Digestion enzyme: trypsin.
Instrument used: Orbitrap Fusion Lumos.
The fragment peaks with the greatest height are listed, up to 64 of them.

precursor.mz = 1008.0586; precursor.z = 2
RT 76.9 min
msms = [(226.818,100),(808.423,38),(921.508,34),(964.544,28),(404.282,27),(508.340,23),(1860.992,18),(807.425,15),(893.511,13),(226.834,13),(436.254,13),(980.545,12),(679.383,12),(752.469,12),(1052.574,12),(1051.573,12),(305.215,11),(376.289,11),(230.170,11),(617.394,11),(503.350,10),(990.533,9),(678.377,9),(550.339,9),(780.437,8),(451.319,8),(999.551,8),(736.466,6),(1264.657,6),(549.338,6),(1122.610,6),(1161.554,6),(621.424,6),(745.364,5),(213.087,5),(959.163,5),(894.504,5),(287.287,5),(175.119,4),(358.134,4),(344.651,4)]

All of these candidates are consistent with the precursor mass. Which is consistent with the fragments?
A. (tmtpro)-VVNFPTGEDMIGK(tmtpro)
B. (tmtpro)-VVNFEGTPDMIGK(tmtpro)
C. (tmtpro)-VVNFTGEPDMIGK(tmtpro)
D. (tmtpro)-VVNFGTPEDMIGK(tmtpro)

Answer: B

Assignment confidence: 99%
Ion assignments:
whole tag 305.215
a1 376.289
b1 404.282
y1 451.319
b2 503.350
y2 508.340
b3 617.394
y3 621.424
y4 752.469
b5 893.511
y6 964.544
precursor-NH3++ 999.551
b7 1051.573
b7 isotope 1052.574
y8 1122.610